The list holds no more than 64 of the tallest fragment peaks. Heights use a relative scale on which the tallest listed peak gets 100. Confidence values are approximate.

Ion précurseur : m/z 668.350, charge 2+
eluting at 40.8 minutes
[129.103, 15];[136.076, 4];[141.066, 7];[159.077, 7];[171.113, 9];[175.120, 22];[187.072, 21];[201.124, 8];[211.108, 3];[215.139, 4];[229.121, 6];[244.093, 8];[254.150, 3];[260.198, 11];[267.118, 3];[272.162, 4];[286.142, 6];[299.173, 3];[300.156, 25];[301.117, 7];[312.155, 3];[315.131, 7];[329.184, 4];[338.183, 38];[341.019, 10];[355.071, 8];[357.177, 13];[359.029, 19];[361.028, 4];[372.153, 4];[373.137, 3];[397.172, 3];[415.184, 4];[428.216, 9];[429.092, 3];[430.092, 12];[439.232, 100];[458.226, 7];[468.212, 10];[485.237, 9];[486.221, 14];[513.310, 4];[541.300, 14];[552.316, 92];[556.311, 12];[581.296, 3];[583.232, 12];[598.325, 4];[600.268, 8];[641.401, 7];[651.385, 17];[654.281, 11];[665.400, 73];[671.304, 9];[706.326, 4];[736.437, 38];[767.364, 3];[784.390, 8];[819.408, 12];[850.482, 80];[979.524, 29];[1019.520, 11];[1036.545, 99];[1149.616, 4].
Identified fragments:
- y1, 175.120
- y2, 338.183
- y3, 439.232
- y4, 552.316
- y5, 665.400
- y6, 736.437
- y7, 850.482
- y8, 979.524
- y9, 1036.545
- b2, 187.072
- b3, 300.156
- b4, 357.177
- b5, 486.221
- b6, 600.268
- b7, 671.304
- b8, 784.390
- y9-17, 1019.520
- b5-18, 468.212
- b6-17, 583.232
- b7-17, 654.281
- b8-17, 767.364
- a2, 159.077
- a3, 272.162
- a4, 329.184
- a5, 458.226
- internal IG, 171.113
- internal DI-28, 201.124
- internal LT, 215.139
- internal DI, 229.121
- internal EN, 244.093
- internal DIG, 286.142
- internal NAL, 299.173
- internal GEN, 301.117
- internal ENA, 315.131
- internal GENA, 372.153
- internal DIGE, 415.184
- internal ENAL, 428.216
- imm. Y, 136.076
Call: ADIGENALLTYR (confident)
Calculated monoisotopic mass: 1334.6830 Da
Explained intensity: 81%
Precursor neutral mass: 1334.685 Da
Residues whose order the peaks leave open: A1-D2

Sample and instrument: Species sampled: Homo sapiens. Fragmentation by HCD.